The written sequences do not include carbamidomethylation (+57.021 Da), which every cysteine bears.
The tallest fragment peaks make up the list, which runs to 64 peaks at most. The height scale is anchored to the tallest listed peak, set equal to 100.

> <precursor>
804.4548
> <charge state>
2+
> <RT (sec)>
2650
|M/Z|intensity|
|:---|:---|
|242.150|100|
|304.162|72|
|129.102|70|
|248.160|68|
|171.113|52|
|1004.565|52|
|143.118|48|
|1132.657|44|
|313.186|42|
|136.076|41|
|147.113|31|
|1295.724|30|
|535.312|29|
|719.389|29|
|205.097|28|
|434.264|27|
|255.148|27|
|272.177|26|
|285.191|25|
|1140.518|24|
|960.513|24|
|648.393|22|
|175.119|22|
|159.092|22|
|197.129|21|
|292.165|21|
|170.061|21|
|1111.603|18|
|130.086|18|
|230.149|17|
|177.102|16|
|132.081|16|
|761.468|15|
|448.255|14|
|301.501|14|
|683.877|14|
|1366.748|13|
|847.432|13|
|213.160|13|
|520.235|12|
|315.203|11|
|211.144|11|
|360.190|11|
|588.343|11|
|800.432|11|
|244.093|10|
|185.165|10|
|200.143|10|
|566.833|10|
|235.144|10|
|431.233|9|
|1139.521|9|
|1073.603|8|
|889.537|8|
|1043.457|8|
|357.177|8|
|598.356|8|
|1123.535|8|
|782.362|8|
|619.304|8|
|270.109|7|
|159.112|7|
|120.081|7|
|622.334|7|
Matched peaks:
147.113: y1 +K
248.160: y2 +T
434.264: y4 +SV
535.312: y5 +T
648.393: y6 +L
761.468: y7 +I
889.537: y8 +Q
1004.565: y9 +D
1132.657: y10 +K
566.833: y10++
1295.724: y11 +Y
1366.748: y12 +A
683.877: y12++
719.389: y13++ +A
171.113: b2 +GL
242.150: b3 +A
313.186: b4 +A
360.190: b7++ +YKD
847.432: b8 +Q
960.513: b9 +I
1073.603: b10 +L
129.102: y1-H2O
130.086: y1-NH3
230.149: y2-H2O
622.334: b12-H2O++
143.118: a2
285.191: a4
244.093: int. DQ
292.165: int. YK
357.177: int. DQI
136.076: immonium Y
Proposed sequence: GLAAYKDQILTSVTK 99%
Molecular formula: C72H122N18O23
Error: +1.3 ppm
Intensity explained: 64%
Cleavages seen: 12 of 14
Measured neutral mass: 1606.895 Da
Residues whose order the peaks leave open: G1-L2, S12-V13

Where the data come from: Source organism: Streptomyces peucetius subsp. caesius. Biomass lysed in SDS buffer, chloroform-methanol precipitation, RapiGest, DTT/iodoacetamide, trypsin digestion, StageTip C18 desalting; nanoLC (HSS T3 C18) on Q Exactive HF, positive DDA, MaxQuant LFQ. The peptides result from digestion with trypsin. Peptides were fragmented with HCD and the spectra were recorded on Q Exactive HF.